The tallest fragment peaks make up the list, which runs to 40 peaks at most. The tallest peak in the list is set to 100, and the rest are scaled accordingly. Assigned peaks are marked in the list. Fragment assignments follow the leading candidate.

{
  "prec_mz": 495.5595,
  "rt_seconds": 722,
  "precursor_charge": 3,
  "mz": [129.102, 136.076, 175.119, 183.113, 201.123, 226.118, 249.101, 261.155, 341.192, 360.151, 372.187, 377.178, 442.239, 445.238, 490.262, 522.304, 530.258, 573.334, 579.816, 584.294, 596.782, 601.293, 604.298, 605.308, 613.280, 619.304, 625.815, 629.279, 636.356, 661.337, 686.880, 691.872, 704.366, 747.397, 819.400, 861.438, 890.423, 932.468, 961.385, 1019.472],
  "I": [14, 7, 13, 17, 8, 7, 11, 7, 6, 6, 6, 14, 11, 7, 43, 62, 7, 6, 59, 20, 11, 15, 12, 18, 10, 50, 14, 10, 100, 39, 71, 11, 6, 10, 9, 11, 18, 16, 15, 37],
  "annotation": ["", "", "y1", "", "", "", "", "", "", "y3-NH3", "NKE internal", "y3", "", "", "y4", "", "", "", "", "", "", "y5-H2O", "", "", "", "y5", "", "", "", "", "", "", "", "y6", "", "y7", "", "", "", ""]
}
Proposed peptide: M[+15.9949]EFEANKELSDR
Posterior probability: 99%
Mods: oxidation on M1 | Monoisotopic mass: 1483.6613 Da | Bonds covered: 6 of 11 | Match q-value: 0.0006 | From protein: NADH dehydrogenase [ubiquinone] 1 beta subcomplex subunit 9 (PPAR00522_LOCUS1245, A0A7S0UJY7) | Location: 45-56 | Precursor neutral mass: 1483.657 Da | Order not fixed by the main ion series: M1-A5, S10-D11

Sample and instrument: Species of origin: Polytomella sp. SAG 198.80. Experimental condition: strain: SAG 198.80; material: cells; medium: HBP medium with butyrate (1 gC/L); time: exponential growth phase. Peptides were produced with trypsin as the protease. MS used: Q Exactive HF.